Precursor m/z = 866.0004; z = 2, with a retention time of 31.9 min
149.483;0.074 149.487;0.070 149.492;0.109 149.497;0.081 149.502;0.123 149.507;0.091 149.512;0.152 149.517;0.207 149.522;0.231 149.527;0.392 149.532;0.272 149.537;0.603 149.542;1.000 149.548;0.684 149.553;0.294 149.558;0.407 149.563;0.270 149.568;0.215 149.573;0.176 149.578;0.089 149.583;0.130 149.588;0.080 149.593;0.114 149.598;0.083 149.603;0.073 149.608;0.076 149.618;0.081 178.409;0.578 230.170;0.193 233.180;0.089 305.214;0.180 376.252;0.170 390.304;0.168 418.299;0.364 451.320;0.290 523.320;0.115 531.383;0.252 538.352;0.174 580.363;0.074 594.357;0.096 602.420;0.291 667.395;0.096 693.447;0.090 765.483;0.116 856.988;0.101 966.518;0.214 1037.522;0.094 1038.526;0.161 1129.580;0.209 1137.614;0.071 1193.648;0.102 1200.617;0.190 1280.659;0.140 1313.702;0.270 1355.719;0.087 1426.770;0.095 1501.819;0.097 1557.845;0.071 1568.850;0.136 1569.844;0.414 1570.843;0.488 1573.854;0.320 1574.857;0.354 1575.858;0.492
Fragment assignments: 451.320 y1 +K[TMTpro] | 538.352 y2 +S | 667.395 y3 +E | 966.518 y6 +GNQ | 1129.580 y7 +Y | 1200.617 y8 +A | 1313.702 y9 +L | 418.299 b1 +[TMTpro]-L | 531.383 b2 +L | 602.420 b3 +A | 765.483 b4 +Y | 1193.648 b8 | 390.304 a1 | 856.988 precursor-H2O++ | 305.214 whole tag
ID: [TMTpro]-LLAYGNQESK[TMTpro]
Match probability: 50%
Other contenders: [TMTpro]-ILAYGNQESK[TMTpro], probability 50%
Measured neutral mass: 1729.986 Da

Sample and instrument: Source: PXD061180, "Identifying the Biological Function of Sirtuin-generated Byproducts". Taxonomy: Homo sapiens. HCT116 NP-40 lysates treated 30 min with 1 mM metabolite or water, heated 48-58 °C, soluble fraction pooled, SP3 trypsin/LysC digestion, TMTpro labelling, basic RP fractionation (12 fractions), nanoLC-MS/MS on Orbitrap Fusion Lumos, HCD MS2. Conditions of this sample: strain: HCT116; material: cell lysate; extract: soluble fraction after 48-58 °C heat gradient; multiplexed treatments: water control, O-acetyl-ADP-ribose, ADP-ribose, nicotinamide, NAD, AMP (1 mM each). The protease here was trypsin. The peptide ions were fragmented by HCD; the mass spectrometer was Orbitrap Fusion Lumos.